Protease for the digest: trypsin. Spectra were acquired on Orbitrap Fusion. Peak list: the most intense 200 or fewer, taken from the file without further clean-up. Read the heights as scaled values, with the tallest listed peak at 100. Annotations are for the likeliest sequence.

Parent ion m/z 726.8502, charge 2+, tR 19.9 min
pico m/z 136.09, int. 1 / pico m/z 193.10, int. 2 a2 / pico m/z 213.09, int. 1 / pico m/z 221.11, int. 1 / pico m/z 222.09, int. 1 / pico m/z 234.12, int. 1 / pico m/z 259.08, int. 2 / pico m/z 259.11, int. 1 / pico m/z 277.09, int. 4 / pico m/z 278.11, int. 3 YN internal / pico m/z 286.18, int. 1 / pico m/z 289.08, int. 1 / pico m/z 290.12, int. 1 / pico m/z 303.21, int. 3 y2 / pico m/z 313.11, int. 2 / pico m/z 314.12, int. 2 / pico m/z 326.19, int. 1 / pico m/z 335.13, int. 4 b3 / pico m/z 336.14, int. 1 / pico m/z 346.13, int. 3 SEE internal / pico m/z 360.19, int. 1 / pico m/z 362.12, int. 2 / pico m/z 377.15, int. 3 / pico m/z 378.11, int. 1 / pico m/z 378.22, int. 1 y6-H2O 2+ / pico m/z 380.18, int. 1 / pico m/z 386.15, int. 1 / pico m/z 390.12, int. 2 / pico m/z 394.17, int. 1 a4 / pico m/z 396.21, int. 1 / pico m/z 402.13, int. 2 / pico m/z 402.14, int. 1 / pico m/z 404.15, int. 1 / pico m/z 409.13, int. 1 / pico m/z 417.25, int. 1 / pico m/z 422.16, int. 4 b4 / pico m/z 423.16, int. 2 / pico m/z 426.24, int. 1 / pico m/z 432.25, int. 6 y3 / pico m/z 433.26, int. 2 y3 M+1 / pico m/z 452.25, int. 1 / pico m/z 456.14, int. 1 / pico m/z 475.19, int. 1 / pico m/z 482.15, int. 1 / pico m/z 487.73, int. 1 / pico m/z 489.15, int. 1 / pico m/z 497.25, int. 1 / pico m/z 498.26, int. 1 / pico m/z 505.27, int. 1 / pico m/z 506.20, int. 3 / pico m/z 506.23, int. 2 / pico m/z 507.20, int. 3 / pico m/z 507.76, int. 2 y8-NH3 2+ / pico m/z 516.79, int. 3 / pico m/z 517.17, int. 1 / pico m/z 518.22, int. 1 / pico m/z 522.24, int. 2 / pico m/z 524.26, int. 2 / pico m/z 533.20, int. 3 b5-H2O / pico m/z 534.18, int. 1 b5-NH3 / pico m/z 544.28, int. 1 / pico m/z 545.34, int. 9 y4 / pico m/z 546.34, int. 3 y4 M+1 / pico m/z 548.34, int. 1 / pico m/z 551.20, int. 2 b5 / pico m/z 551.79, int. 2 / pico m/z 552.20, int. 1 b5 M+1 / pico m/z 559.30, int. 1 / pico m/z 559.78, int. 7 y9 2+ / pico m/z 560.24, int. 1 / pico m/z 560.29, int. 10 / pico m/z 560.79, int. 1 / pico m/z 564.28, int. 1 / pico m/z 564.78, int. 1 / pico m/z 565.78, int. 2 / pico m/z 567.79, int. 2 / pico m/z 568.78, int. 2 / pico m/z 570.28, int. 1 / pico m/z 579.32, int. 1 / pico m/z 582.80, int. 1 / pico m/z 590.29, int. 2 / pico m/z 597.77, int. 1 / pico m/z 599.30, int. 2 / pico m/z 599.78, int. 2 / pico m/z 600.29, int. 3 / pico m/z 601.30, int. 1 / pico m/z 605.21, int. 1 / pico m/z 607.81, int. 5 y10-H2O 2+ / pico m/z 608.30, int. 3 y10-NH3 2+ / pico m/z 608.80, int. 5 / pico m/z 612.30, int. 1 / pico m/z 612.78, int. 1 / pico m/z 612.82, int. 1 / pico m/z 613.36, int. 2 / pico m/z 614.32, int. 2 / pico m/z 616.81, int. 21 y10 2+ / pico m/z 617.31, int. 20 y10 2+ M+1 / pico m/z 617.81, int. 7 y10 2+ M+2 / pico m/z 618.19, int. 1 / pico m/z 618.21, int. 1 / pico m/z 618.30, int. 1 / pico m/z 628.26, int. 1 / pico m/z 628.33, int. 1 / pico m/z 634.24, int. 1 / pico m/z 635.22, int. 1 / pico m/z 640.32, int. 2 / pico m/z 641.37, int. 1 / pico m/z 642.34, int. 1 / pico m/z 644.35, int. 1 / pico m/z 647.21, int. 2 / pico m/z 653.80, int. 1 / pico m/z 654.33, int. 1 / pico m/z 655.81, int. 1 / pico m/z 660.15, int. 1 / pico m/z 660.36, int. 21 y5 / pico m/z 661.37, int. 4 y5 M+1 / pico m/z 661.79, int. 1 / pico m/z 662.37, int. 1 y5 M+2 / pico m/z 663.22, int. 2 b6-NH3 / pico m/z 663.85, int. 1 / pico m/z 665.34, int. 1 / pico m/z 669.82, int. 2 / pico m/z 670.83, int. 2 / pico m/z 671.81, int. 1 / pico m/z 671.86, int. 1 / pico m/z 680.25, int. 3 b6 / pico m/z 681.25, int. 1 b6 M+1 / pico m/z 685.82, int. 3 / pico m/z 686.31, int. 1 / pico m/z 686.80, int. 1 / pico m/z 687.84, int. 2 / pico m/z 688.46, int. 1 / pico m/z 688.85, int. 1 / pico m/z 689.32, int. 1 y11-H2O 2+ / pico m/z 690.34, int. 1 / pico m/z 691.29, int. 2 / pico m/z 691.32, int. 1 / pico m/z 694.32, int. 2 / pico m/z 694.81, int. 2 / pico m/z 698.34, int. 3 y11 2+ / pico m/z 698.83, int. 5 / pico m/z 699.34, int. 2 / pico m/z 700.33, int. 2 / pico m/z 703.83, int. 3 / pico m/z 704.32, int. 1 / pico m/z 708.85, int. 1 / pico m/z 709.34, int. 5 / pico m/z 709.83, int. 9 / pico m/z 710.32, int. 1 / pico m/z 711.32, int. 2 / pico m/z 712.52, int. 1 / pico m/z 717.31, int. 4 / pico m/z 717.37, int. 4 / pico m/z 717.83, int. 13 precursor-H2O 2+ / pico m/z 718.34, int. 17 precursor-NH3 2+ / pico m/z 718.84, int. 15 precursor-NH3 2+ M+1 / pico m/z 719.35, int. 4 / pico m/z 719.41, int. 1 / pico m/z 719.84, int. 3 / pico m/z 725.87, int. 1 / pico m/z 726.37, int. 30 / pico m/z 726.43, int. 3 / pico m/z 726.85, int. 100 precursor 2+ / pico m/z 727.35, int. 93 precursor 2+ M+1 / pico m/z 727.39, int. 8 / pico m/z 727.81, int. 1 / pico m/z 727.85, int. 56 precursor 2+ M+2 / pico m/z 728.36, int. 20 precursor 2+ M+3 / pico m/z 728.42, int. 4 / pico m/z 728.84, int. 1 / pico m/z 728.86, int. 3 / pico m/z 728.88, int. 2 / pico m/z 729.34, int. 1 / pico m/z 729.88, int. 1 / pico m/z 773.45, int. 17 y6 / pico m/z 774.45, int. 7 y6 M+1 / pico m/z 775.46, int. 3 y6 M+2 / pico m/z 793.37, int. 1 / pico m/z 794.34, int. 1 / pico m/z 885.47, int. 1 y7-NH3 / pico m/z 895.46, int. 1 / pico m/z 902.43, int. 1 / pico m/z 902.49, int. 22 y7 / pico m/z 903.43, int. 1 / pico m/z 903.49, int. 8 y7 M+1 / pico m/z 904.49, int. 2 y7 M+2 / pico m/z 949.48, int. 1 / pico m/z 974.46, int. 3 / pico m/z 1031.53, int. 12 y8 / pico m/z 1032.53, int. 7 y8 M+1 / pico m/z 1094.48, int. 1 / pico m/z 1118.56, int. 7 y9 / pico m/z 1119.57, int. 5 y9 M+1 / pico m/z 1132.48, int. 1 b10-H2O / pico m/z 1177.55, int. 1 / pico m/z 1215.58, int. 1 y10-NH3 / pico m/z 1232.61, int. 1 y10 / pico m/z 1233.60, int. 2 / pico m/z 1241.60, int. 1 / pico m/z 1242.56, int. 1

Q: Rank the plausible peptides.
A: GYNSEELDLEKR
P(correct): 0.99

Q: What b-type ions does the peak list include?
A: b3, b4, b5 and b6.

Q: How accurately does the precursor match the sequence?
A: Theoretical m/z 726.8519; mass error -2.3 ppm.

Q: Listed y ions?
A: y2, y3, y4, y5, y6, y7, y8, y9, y10 and y11.